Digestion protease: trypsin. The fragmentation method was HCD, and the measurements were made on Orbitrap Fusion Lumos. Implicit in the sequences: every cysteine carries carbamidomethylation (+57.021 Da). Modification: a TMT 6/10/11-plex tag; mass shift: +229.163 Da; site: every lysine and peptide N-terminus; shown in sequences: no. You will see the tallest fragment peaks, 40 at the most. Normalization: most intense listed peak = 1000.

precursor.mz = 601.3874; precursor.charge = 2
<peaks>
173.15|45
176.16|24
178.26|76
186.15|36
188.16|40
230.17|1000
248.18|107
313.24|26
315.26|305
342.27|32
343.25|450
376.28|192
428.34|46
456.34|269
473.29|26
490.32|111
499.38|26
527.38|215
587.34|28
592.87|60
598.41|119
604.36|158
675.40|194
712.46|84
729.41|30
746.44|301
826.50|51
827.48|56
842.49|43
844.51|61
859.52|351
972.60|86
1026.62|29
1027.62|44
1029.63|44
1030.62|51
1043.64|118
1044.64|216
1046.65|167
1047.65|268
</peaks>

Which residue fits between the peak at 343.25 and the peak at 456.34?
The step is 113.09; leucine or isoleucine (L/I) has residue mass 113.08 and matches it.

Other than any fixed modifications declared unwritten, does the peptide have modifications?
No reportable modification.

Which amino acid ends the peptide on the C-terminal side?
K = lysine.

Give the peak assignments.
230.17: intact tag
343.25: b1
859.52: y6
315.26: a1
746.44: y5
456.34: b2
527.38: b3
675.40: y4
376.28: y1
604.36: y3
598.41: b4
490.32: y2
712.46: b5
592.87: prec-NH3++
826.50: b6
428.34: a2
842.49: y6-NH3
729.41: y5-NH3
587.34: y3-NH3
499.38: a3
473.29: y2-NH3

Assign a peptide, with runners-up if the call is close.
IIAANNK
P(correct): 99%
Lower-ranked matches: none

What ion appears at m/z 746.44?
m/z 746.44 is identified as y5, representing the last 5 residues (AANNK), charge 1+.